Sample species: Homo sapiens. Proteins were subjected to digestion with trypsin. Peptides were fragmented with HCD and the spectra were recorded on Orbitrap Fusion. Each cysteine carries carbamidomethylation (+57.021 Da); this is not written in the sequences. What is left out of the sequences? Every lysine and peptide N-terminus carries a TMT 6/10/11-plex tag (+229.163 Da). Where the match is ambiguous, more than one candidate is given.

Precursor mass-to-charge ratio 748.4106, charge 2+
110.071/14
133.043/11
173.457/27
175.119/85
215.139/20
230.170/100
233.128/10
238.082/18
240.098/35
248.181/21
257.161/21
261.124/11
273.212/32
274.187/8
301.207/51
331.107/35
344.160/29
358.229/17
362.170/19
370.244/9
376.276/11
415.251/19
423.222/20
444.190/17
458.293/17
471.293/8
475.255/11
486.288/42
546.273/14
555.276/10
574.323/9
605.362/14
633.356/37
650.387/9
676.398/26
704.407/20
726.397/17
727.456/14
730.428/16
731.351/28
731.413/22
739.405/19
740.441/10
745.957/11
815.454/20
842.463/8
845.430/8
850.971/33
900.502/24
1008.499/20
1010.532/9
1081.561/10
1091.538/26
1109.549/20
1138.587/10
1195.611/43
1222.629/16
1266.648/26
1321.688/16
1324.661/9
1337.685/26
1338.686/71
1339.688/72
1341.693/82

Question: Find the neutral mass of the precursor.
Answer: The neutral mass is 1494.807 Da, from (m/z − 1.00728) × 2.

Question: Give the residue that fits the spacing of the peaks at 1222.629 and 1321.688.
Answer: A gap of 99.059 fits valine (V), residue mass 99.068.

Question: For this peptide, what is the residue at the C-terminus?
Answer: R (arginine).

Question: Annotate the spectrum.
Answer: y1 +R = 175.12, y2 +V = 274.19, y8 = 1010.53, y9 +A = 1081.56, y10 +G = 1138.59, y11 +G = 1195.61, b1 +A = 301.21, b2 +G = 358.23, b3 +G = 415.25, b4 +A = 486.29, b5 +F = 633.36, b7 +DP = 845.43, b8 +Y = 1008.50, b9 +T = 1109.55, b10 +L = 1222.63, b11 +V = 1321.69, y2-NH3 = 257.16, y3-NH3 = 370.24, y4-NH3 = 471.29, y6-H2O = 730.43, y6-NH3 = 731.41, b9-H2O = 1091.54, a1 = 273.21, a4 = 458.29, a5 = 605.36, parent-H2O 2+ = 739.41, int PYT-H2O = 344.16, int PYT = 362.17, int PYTL = 475.26, int PYTLV = 574.32, intact tag = 230.17

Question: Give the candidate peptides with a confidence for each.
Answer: AGGAFDPYTLVR - confident, 99%

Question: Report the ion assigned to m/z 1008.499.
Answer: m/z 1008.499 corresponds to b8, i.e. the first 8 residues (AGGAFDPY), charge 1+.

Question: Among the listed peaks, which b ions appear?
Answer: b1, b2, b3, b4, b5, b7, b8, b9, b10 and b11.

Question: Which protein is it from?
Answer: Synaptogyrin-1 (SYNGR1, O43759), residues 11 to 22.

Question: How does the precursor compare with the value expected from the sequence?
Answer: The theoretical m/z is 748.4090, which gives an error of +2.2 ppm.